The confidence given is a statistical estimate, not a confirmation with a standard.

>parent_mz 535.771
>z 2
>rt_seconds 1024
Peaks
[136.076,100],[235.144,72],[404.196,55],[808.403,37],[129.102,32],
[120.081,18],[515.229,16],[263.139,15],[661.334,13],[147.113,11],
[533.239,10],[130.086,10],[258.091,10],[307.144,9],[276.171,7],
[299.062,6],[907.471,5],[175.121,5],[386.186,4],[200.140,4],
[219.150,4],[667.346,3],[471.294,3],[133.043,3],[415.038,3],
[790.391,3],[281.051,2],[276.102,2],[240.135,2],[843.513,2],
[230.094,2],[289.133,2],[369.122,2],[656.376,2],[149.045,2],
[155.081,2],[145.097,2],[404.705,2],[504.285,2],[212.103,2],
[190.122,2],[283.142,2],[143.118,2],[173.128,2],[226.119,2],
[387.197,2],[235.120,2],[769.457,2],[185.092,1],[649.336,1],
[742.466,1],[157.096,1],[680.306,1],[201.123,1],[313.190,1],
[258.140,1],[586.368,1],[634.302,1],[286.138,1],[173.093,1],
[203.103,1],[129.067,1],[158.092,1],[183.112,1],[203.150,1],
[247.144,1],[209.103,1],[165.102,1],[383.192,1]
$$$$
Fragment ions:
| m/z | ion |
|---|---|
| 147.113 | y1 +K |
| 307.144 | y2 +C[Carbamidomethyl] |
| 404.196 | y3 +P |
| 533.239 | y4 +E |
| 661.334 | y5 +K |
| 808.403 | y6 +F |
| 404.705 | y6++ |
| 907.471 | y7 +V |
| 263.139 | b2 +YV |
| 667.346 | b5 +FKE |
| 129.102 | y1-H2O |
| 130.086 | y1-NH3 |
| 289.133 | y2-H2O |
| 386.186 | y3-H2O |
| 515.229 | y4-H2O |
| 790.391 | y6-H2O |
| 649.336 | b5-H2O |
| 235.144 | a2 |
| 219.150 | int. VF-CO |
| 230.094 | int. PC[Carbamidomethyl]-CO |
| 247.144 | int. VF |
| 258.091 | int. PC[Carbamidomethyl] |
| 276.171 | int. FK |
| 504.285 | int. VFKE |
| 120.081 | immonium F |
| 133.043 | immonium C(cam) |
| 136.076 | immonium Y |
Rank 1: YVFKEPC[Carbamidomethyl]K, very high, 99%
Explained intensity: 86%
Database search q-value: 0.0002
Species: Gallus gallus
Neutral mass: 1069.527 Da

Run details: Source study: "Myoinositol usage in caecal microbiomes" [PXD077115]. The sample was prepared from Gallus gallus. Sample details: material: enrichment culture cell pellet from caecal digesta; treatment: 13C-labelled myo-inositol, 1 mM; dose: 1 mM; time: 8 hour incubation; medium: anaerobic minimal medium, 39 °C. The proteins had been digested by trypsin. Precursors were fragmented using HCD; instrument: Q Exactive HF.